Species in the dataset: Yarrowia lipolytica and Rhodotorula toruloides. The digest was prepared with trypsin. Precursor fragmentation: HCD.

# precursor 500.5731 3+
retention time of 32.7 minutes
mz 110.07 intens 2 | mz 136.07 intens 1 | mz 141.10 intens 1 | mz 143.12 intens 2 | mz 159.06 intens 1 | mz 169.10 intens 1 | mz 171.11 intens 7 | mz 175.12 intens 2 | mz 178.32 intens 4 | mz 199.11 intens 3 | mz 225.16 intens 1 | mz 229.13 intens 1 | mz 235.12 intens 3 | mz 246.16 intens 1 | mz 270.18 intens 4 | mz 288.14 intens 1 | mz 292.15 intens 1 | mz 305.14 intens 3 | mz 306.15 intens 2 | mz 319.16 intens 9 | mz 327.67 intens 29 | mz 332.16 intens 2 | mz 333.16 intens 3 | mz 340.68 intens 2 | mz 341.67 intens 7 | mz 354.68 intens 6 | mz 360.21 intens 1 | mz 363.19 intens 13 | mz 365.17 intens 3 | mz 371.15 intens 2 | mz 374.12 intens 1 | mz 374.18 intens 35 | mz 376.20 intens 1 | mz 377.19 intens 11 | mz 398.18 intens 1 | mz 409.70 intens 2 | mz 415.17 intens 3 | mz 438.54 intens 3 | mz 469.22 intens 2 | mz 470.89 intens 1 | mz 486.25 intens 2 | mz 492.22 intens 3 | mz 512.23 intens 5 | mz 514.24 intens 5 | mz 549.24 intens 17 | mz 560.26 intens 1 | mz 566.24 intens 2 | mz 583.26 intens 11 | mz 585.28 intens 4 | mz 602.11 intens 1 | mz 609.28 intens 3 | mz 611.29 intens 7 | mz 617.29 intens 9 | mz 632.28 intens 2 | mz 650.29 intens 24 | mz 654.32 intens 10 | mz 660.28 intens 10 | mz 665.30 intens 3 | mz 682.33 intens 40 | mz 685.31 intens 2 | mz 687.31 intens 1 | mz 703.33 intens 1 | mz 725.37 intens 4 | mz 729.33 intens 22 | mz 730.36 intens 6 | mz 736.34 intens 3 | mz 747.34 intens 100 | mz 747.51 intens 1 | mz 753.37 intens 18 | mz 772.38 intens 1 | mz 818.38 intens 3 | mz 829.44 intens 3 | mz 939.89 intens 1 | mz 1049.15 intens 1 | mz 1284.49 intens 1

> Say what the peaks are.
110.07: H immonium, 136.07: Y immonium, 141.10: a2, 143.12: internal VA-CO, 169.10: b2, 171.11: internal VA, 175.12: y1, 199.11: internal PT, 229.13: y2-NH3, 235.12: internal PH, 246.16: y2, 288.14: b3-H2O, 306.15: b3, 333.16: b6-NH3++, 341.67: b6++, 365.17: y7-H2O++, 371.15: internal PTGD, 374.18: y7++, 377.19: y3, 398.18: internal PHY, 409.70: y8++, 415.17: internal HYN, 469.22: b4, 492.22: y4, 512.23: internal PHYN, 514.24: internal HYNV, 549.24: y5, 566.24: b5-NH3, 583.26: b5, 611.29: internal PHYNV, 632.28: y6-H2O, 650.29: y6, 665.30: b6-NH3, 682.33: b6, 725.37: a7, 729.33: y7-H2O, 736.34: b7-NH3, 747.34: y7, 753.37: b7, 818.38: y8

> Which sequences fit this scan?
APHYNVAPTGDMAR - almost certain

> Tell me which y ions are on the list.
y1, y2, y3, y4, y5, y6, y7 and y8.

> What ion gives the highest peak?
m/z 747.34 is y7: the last 7 residues (PTGDMAR), charge 1+.

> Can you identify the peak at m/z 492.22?
The peak at m/z 492.22 is y4: the last 4 residues (DMAR), charge 1+.